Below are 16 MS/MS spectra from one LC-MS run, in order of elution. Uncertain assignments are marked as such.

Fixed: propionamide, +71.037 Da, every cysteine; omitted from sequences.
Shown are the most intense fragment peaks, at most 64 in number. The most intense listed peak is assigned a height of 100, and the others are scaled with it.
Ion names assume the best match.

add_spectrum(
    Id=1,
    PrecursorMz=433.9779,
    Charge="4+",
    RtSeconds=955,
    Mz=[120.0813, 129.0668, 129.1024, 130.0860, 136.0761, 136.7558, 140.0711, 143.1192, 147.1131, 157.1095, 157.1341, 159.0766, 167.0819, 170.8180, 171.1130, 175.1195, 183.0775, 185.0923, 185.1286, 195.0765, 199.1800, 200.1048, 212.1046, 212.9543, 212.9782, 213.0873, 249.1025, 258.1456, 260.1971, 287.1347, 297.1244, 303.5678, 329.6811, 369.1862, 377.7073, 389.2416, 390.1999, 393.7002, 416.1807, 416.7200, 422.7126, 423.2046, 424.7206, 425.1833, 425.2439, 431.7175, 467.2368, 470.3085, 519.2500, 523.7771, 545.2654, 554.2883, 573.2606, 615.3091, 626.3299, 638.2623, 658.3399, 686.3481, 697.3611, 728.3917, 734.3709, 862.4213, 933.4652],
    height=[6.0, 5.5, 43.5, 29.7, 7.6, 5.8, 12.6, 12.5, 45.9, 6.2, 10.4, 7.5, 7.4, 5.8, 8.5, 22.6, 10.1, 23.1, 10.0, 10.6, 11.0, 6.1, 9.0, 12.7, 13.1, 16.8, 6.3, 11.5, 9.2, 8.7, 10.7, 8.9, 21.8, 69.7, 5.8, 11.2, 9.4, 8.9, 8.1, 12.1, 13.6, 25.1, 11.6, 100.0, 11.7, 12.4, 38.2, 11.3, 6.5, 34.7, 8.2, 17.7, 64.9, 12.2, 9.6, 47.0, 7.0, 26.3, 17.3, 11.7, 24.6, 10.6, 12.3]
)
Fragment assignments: y1 147.1131; y3 390.1999; y6 734.3709; y7 862.4213; y7^2 431.7175; y8 933.4652; y8^2 467.2368; y9^2 523.7771; y14^3 554.2883; b2 159.0766; b5 573.2606; b5^2 287.1347; b6 686.3481; y1-H2O 129.1024; y1-NH3 130.0860; y2-H2O 258.1456; y7-H2O^2 422.7126; y7-NH3^2 423.2046; a5 545.2654
Best hit: ASREEILAQSKENEK as its M+1 isotope - almost certain, 99%
Formula: C71H122N22O28; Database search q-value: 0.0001; Observed mass: 1731.882 Da (M+1 peak)

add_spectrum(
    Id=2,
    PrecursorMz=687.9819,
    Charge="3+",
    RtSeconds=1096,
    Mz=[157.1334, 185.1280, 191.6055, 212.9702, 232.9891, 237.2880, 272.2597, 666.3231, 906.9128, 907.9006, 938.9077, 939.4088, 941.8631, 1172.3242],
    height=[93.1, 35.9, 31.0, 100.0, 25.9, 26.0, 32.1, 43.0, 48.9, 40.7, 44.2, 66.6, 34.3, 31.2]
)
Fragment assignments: y15^2 938.9077; b2 185.1280; y15-CH4SO^2 906.9128; a2 157.1334; y15^2 iso1 939.4088
Best hit: ALDEETRSHESQVQEM(ox)R as its M+1 isotope - about even, 40%
Observed mass: 2060.924 Da (M+1 peak)

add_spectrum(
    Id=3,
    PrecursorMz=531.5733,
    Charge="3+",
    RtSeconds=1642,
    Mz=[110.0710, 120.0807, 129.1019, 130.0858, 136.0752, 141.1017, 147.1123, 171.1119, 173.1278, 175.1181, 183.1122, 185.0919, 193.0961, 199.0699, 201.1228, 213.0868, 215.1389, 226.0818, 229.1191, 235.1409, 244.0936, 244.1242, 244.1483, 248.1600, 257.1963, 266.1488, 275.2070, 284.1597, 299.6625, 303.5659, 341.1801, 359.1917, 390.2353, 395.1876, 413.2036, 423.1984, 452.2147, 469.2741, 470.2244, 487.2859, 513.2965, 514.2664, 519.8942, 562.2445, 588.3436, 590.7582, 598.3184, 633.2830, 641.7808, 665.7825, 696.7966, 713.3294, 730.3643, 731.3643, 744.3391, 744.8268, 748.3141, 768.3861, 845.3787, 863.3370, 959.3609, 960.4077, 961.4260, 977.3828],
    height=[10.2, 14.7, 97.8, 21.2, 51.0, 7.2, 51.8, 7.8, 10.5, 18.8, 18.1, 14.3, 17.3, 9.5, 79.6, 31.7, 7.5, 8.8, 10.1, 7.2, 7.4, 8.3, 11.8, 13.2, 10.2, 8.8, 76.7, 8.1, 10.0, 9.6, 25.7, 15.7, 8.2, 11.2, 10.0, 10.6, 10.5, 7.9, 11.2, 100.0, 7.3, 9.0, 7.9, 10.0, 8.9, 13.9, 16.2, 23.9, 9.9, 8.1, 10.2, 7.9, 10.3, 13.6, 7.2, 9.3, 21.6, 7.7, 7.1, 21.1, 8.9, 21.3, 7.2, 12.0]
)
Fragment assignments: y1 147.1123; y2 275.2070; y3 390.2353; y4 487.2859; y4^2 244.1483; y6 730.3643; y7^2 423.1984; y9^2 562.2445; y10^2 590.7582; b2 229.1191; b4 413.2036; b5 470.2244; b6 633.2830; b7 748.3141; b8 863.3370; b9 977.3828; y1-H2O 129.1019; y1-NH3 130.0858; y2-H2O 257.1963; y4-H2O 469.2741; y4-H2O^2 235.1409; y5-H2O 598.3184; y5-H2O^2 299.6625; b4-H2O 395.1876; b5-H2O 452.2147; b9-H2O 959.3609; a2 201.1228; a3 284.1597; internal-T(-h2o)T 185.0919; internal-PD 213.0868; internal-NE-H2O 226.0818; internal-NE 244.0936; internal-PDK 341.1801; imm Y 136.0752
Best hit: DLT(-h2o)TGYDDNEPDKK - about even, 40%; else DLTT(-h2o)GYDDNEPDKK - about even, 40%; else D(-h2o)LTTGYDDNEPDKK - less likely, 10%
Observed mass: 1591.698 Da

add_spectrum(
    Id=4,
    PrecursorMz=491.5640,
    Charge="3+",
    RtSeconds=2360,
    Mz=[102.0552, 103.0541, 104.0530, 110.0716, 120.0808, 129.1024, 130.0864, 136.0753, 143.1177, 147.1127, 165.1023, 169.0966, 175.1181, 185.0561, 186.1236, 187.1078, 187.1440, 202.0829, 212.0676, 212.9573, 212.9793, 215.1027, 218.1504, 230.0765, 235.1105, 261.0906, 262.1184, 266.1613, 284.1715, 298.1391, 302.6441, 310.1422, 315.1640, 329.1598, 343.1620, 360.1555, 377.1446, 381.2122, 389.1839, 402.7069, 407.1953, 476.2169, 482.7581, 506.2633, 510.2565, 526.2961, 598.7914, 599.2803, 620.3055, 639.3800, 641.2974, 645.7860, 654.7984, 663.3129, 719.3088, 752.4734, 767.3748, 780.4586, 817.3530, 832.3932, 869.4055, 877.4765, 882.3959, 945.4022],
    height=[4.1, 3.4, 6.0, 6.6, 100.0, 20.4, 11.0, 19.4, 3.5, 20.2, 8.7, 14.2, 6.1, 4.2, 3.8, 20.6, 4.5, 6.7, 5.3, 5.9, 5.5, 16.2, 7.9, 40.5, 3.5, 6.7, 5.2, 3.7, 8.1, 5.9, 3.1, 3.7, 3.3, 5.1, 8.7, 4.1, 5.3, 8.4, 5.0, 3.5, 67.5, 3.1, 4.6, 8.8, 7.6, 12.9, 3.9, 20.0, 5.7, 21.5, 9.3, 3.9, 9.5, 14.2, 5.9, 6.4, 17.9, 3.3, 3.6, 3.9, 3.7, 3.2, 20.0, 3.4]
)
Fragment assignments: y1 147.1127; y2 218.1504; y3 381.2122; y4 510.2565; y5 641.2974; y7 869.4055; y10^2 599.2803; y11^2 663.3129; b5^2 302.6441; b6 719.3088; b6^2 360.1555; b7 832.3932; y1-H2O 129.1024; y1-NH3 130.0864; imm E 102.0552; imm M 104.0530; imm F 120.0808; imm Y 136.0753
Best hit: FQGRN(deam)DLMEYAK - highly likely, 85%; else FQ(deam)GRNDLMEYAK - less likely, 10%
Formula: C64H97N17O21S; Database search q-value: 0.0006; Observed mass: 1471.670 Da

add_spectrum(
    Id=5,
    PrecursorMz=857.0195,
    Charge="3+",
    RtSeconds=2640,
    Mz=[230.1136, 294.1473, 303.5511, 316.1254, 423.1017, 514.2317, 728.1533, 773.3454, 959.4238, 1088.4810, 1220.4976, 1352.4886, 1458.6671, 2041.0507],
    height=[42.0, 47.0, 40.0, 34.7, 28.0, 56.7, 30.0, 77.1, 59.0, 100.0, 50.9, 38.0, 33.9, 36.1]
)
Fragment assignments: y2 294.1473; y4 514.2317; y10 1220.4976; b7 773.3454; b8 959.4238; b9 1088.4810
Best hit: TRDQNGTWEMESNDNFEGYM(ox)K as its M+1 isotope - highly likely, 90%
Formula: C106H154N30O41S2; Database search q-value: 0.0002; Observed mass: 2568.037 Da (M+1 peak)

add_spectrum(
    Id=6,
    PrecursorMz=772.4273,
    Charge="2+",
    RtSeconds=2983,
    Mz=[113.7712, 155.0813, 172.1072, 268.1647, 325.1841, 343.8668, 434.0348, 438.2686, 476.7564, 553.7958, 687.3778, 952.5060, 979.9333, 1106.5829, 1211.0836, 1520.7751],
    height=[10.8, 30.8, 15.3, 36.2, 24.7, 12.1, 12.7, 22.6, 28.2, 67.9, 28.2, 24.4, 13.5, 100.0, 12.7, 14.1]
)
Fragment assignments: y10 952.5060; y10^2 476.7564; y12 1106.5829; y12^2 553.7958; y15^2 687.3778; b3 268.1647; b4 325.1841; b5 438.2686; internal-PG 155.0813
Best hit: GIPGLPGPP(ox)GTPGPSVK - less likely, 20%; else GIPGLPGPPGTP(ox)GPSVK - less likely, 20%
Observed mass: 1542.840 Da

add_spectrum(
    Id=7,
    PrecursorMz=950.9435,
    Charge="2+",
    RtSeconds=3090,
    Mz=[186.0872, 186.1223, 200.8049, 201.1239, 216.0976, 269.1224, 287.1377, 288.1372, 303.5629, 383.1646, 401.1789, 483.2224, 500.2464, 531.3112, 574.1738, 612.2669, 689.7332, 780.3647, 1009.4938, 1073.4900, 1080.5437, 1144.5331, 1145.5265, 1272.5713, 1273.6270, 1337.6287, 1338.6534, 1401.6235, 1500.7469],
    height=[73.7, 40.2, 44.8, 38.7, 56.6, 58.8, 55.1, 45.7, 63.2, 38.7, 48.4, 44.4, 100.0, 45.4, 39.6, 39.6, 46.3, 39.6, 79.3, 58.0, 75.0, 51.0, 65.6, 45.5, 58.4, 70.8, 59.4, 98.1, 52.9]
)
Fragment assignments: y5 531.3112; y9 1073.4900; y10 1144.5331; y11 1272.5713; y12 1401.6235; b2 186.0872; b3 287.1377; b4 401.1789; b5 500.2464; b3-H2O 269.1224; b4-H2O 383.1646; b5-NH3 483.2224; b6-NH3 612.2669; internal-TN 216.0976; y10 iso1 1145.5265
Best hit: NATNVEQAFM(diox)TMAAEIK - about even, 40%; else NATNVEQSFM(ox)TMAAEIK - less likely, 30%; else NATNVEQAFMTM(diox)AAEIK - less likely, 20%
Observed mass: 1899.872 Da

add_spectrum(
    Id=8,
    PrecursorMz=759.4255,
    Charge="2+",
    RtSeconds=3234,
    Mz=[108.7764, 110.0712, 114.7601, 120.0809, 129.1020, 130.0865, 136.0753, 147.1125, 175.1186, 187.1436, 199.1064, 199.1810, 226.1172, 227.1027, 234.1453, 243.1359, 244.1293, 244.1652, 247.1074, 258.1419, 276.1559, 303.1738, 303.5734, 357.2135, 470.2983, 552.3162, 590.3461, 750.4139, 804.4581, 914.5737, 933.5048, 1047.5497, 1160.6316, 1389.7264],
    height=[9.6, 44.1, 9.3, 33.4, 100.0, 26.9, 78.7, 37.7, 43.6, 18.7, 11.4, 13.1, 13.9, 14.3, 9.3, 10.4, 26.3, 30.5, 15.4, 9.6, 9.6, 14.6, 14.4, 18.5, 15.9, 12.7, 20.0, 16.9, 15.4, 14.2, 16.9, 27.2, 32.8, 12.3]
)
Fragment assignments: y1 175.1186; y2 303.1738; y6 804.4581; y7 933.5048; y8 1047.5497; y9 1160.6316; b2 244.1293; b3 357.2135; b4 470.2983; b2-H2O 226.1172; b2-NH3 227.1027; p-NH3^2 750.4139; imm F 120.0809
Best hit: KDIINEQFLLQR as its M+1 isotope - almost certain, 99%
Formula: C68H113N19O20; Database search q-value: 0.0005; Observed mass: 1516.836 Da (M+1 peak)

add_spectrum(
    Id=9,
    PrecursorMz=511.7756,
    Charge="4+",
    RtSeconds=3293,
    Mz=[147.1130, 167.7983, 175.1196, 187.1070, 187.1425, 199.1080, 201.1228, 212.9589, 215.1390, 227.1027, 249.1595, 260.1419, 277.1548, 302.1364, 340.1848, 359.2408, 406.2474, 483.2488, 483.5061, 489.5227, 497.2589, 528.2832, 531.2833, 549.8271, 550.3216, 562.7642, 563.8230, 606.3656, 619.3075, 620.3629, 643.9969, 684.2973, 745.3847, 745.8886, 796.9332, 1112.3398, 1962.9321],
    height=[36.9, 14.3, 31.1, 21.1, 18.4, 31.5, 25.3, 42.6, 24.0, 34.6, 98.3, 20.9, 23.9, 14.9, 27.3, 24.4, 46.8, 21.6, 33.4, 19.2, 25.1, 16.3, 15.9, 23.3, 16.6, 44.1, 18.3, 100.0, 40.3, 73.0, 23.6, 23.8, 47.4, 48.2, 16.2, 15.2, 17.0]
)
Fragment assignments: y1 147.1130; y3 406.2474; y5 606.3656; y13^2 745.3847; y13^3 497.2589; y17^3 643.9969; b3 340.1848; b11^2 619.3075; internal-PAERDD 684.2973; y13^2 iso1 745.8886
Best hit: LPELTPAERDDLSSIMKK as its M+1 isotope - highly likely, 90%
Formula: C88H151N23O30S; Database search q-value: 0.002; Observed mass: 2043.073 Da (M+1 peak)

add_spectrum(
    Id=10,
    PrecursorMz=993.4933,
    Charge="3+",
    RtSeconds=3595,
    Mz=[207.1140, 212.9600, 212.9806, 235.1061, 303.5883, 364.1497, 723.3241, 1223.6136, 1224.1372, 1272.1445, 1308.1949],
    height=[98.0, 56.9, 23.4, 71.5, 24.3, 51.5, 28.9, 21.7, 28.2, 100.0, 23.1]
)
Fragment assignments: y7 723.3241; y23^2 1223.6136; y24^2 1272.1445; b2 235.1061; b3 364.1497; a2 207.1140
Best hit: SFEAPATINSASLHPEKEFVVAGGEDFK as its M+1 isotope - about even, 60%
Observed mass: 2977.458 Da (M+1 peak)

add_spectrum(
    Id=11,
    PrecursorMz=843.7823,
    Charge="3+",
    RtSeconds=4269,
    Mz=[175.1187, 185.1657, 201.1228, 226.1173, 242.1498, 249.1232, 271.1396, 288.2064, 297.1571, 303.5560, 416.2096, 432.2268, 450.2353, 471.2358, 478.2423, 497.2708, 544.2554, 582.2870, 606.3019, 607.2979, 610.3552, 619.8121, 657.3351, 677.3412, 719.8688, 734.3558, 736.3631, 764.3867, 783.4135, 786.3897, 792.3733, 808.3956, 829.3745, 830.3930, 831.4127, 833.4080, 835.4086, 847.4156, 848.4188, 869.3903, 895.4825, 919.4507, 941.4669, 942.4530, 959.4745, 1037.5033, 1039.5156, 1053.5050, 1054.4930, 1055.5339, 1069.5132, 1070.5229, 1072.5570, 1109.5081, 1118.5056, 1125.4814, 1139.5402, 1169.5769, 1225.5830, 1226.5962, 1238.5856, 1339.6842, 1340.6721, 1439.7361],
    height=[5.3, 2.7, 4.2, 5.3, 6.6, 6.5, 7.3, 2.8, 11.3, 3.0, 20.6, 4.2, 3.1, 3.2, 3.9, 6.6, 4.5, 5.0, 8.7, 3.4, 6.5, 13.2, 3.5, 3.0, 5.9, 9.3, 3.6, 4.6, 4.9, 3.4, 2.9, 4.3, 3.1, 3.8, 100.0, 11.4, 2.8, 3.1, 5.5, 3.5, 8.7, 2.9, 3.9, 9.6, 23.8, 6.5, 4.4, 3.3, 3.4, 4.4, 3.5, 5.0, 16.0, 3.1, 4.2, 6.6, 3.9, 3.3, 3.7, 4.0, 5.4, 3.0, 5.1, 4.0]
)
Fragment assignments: y1 175.1187; y6 831.4127; y6^2 416.2096; y7 959.4745; y8 1072.5570; y7-NH3 942.4530; y8-NH3 1055.5339
Best hit: LLAIEDIDPTLVYIQYM(ox)KFAR as its M+1 isotope - about even, 50%
Observed mass: 2528.325 Da (M+1 peak)

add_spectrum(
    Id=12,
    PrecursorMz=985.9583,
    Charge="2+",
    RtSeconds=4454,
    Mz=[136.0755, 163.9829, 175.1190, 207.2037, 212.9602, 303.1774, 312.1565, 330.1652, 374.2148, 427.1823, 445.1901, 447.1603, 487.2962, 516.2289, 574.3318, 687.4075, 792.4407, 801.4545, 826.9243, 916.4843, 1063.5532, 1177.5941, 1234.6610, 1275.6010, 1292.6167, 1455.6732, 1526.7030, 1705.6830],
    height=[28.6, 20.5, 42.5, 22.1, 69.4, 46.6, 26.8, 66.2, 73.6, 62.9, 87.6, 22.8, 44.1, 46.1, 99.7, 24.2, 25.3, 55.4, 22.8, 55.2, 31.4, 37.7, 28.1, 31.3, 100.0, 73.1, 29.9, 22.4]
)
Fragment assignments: y1 175.1190; y2 303.1774; y3 374.2148; y4 487.2962; y5 574.3318; y6 687.4075; y7 801.4545; y8 916.4843; y9 1063.5532; y10 1177.5941; y11 1292.6167; y12 1455.6732; y13 1526.7030; b3 330.1652; b4 445.1901; b5 516.2289; y11-NH3 1275.6010; b3-H2O 312.1565; b4-H2O 427.1823; imm Y 136.0755
Best hit: (fo)-TSIDAYDNFDNISLAQR - highly likely, 90%
Formula: C84H127N23O32; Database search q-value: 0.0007; Observed mass: 1969.902 Da

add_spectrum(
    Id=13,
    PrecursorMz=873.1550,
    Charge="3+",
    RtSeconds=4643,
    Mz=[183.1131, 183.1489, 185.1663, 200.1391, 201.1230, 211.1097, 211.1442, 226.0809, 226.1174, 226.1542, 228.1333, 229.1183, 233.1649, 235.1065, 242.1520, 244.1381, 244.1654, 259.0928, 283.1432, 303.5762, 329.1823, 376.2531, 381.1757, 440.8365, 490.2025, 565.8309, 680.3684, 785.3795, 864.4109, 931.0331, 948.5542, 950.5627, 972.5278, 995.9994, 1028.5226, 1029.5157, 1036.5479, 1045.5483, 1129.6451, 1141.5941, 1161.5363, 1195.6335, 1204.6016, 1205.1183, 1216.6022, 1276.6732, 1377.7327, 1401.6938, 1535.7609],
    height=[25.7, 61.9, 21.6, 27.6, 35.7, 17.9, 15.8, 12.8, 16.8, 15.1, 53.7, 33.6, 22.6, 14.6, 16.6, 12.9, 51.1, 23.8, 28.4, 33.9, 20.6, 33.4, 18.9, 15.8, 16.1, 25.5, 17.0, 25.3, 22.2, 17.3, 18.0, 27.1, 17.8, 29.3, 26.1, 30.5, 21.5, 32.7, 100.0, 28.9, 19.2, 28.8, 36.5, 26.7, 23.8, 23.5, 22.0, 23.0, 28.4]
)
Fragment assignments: y3 376.2531; y10 1129.6451; y11 1276.6732; y12 1377.7327; y17^2 931.0331; b2 228.1333; b3 329.1823; y12-H2O^2 680.3684; b2-NH3 211.1097; b9-H2O 950.5627; a2 200.1391
Best hit: LNTSIQVVLLSATM(ox)PTDVLEVTKK as its M+1 isotope - highly likely, 90%
Formula: C115H202N28O38S; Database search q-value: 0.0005; Observed mass: 2616.443 Da (M+1 peak)

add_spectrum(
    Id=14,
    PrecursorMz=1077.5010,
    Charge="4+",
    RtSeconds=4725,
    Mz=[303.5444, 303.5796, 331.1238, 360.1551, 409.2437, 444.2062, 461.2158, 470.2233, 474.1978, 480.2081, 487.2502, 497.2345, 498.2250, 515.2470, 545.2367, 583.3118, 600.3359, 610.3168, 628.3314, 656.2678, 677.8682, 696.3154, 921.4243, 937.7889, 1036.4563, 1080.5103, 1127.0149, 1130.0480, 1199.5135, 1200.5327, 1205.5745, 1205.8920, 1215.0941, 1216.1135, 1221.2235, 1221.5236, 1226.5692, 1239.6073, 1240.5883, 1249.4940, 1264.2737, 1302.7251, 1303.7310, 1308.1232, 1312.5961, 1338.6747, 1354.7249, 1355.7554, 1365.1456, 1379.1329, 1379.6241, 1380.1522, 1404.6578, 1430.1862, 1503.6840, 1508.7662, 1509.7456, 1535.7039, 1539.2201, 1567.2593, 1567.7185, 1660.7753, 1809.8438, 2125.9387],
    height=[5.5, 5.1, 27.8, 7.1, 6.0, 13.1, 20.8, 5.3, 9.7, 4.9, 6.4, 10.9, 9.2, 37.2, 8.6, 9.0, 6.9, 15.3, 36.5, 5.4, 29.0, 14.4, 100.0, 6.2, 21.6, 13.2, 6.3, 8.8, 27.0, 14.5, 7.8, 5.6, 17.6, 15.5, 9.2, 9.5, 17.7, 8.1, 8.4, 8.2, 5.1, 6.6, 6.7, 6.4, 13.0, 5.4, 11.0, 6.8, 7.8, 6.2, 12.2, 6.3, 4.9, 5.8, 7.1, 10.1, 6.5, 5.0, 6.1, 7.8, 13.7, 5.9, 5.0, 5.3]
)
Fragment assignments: y7 696.3154; y9 921.4243; y9^2 461.2158; y10 1036.4563; y11 1199.5135; y12 1312.5961; y19^2 1080.5103; y20^2 1130.0480; y22^2 1215.0941; y23^2 1308.1232; y25^2 1430.1862; y26^2 1503.6840; y27^2 1539.2201; y28^2 1567.7185; b3 331.1238; b4 444.2062; b5 515.2470; b6 628.3314; b5-H2O 497.2345; b5-NH3 498.2250; b6-H2O 610.3168; a5 487.2502; a6 600.3359; internal-PDF 360.1551; internal-PDFN 474.1978; internal-PDFNA 545.2367
Best hit: SDQIALPDFNAGAM(ox)EN(deam)WGLVTYRENALLYDPQSSSSSNK as its M+1 isotope - highly likely, 85%
Formula: C186H281N49O67S; Observed mass: 4305.975 Da (M+1 peak)

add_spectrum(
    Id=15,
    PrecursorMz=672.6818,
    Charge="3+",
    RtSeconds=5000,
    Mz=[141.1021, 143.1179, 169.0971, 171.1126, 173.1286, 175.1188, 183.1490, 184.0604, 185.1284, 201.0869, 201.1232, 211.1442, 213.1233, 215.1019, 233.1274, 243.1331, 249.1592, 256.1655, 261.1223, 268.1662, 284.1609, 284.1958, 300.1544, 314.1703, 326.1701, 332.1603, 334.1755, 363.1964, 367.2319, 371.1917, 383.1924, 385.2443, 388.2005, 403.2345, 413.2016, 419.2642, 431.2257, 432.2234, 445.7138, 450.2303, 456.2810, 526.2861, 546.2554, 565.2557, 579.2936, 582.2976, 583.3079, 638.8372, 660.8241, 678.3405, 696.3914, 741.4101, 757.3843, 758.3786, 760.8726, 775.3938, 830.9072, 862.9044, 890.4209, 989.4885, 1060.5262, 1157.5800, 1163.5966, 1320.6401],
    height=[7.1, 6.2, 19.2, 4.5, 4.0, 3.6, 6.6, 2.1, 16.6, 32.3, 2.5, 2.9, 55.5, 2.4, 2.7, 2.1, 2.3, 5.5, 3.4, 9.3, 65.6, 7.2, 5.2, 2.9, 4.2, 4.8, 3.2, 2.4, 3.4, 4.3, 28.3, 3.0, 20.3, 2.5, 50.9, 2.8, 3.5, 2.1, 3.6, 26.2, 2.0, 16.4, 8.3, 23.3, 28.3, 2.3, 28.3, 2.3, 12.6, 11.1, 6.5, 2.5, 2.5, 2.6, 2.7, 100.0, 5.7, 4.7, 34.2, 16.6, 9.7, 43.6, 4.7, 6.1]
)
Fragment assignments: y1 175.1188; y3 363.1964; y4 450.2303; y5 565.2557; y6 678.3405; y7 775.3938; y7^2 388.2005; y8 890.4209; y8^2 445.7138; y9 989.4885; y10 1060.5262; y11 1157.5800; y11^2 579.2936; y12 1320.6401; y12^2 660.8241; b2 213.1233; b3 284.1609; b4 413.2016; b5 526.2861; b6 583.3079; b7 696.3914; y4-H2O 432.2234; y7-H2O 757.3843; a2 185.1284; a3 256.1655; internal-PA-CO 141.1021; internal-LG-CO 143.1179; internal-PA 169.0971; internal-LG 171.1126; internal-PL-CO 183.1490; internal-AE 201.0869; internal-PL 211.1442; internal-VD 215.1019; internal-YP-CO 233.1274; internal-EL 243.1331; internal-YP 261.1223; internal-PAV 268.1662; internal-LGI 284.1958; internal-ELG 300.1544; internal-IAE 314.1703; internal-DPL 326.1701; internal-YPA 332.1603; internal-GIY 334.1755; internal-AELG 371.1917; internal-PAVD 383.1924; internal-GIYP 431.2257
Best hit: (fo)-AIAELGIYPAVDPLDSTSR - highly likely, 90%
Formula: C89H142N22O31; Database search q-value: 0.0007; Observed mass: 2015.024 Da

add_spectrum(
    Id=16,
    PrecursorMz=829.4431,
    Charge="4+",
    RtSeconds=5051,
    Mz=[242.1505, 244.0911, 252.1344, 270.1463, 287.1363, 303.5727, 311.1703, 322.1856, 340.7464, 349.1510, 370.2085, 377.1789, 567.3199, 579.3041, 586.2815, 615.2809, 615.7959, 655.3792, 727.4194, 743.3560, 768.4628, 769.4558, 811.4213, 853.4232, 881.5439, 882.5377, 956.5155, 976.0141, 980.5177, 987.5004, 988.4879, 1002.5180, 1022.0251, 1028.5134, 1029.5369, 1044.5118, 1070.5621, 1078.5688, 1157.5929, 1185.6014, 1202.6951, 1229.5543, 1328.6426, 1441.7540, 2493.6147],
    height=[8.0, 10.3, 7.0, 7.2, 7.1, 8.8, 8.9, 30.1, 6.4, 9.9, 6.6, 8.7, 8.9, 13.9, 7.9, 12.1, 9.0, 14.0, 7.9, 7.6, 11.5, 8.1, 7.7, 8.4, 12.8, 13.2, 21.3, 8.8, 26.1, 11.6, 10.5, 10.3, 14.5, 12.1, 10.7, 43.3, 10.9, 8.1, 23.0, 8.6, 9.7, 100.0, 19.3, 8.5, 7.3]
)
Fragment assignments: y9 987.5004; y10 1044.5118; y11 1157.5929; y11^2 579.3041; y22^3 811.4213; b6 655.3792; b7 768.4628; b8 881.5439; b13 1441.7540; b17^2 956.5155; b18^2 1022.0251; b19^2 1078.5688; y10-CH4SO 980.5177
Best hit: VADKIQLISNMLDKVNEMIIGGGM(ox)AFTFLK as its M+2 isotope - highly likely, 90%
Formula: C148H246N36O43S3; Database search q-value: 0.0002; Observed mass: 3313.743 Da (M+2 peak)

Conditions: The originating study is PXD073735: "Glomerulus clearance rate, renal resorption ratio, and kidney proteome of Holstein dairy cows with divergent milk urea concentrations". Species sampled: Bos taurus. The peptides come from proteins digested with trypsin. The instrument in this experiment was Q Exactive HF.